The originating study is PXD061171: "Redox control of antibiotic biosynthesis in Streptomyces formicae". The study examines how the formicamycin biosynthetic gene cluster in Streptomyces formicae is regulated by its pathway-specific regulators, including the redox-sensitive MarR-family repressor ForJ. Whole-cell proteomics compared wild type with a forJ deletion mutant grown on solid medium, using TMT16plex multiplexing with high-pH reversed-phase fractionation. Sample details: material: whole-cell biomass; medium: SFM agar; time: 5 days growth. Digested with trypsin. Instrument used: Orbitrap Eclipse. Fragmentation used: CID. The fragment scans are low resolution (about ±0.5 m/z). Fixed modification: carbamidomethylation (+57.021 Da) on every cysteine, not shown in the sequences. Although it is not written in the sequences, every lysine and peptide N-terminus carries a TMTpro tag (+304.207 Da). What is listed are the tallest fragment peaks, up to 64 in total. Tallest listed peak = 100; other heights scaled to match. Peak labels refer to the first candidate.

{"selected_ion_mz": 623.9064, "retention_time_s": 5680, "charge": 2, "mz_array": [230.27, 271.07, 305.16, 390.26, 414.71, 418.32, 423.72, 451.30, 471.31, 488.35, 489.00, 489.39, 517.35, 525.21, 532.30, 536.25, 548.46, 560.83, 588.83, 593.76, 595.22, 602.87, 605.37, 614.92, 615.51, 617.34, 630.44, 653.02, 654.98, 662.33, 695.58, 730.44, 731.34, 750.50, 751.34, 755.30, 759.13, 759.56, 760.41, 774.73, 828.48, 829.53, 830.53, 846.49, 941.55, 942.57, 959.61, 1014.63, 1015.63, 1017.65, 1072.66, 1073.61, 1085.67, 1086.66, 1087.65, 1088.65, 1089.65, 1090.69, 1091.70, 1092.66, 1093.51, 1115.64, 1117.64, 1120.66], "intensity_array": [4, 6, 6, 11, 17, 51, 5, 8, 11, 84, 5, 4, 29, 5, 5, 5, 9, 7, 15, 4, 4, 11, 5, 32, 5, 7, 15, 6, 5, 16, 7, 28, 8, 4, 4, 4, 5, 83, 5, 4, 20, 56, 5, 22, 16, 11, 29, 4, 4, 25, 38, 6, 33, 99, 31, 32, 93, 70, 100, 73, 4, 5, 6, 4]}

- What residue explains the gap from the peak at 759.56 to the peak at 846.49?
  The interval measures 86.93 and matches serine (S), residue mass 87.03.

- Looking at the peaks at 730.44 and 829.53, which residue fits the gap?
  Observed difference: 99.09. Matching residue: valine (V). Residue mass: 99.07.

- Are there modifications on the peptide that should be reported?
  No, there is none to report.

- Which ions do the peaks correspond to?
  m/z 488.35: y4
m/z 617.34: y5 +E
m/z 730.44: y6 +L
m/z 829.53: y7 +V
m/z 418.32: b1 +L
m/z 517.35: b2 +V
m/z 630.44: b3 +L
m/z 759.56: b4 +E
m/z 846.49: b5 +S
m/z 959.61: b6 +L
m/z 1072.66: b7 +L
m/z 471.31: y4-NH3
m/z 828.48: b5-H2O
m/z 941.55: b6-H2O
m/z 390.26: a1
m/z 614.92: p-H2O²⁺
m/z 731.34: y6 M+1
m/z 760.41: b4 M+1
m/z 830.53: y7 M+1
m/z 942.57: b6-H2O M+1
m/z 1073.61: b7 M+1

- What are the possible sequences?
  1) LVLESLLR (prob. 0.99)

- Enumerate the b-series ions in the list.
  b1, b2, b3, b4, b5, b6 and b7.

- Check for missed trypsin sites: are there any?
  None present.

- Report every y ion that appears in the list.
  y4, y5, y6 and y7.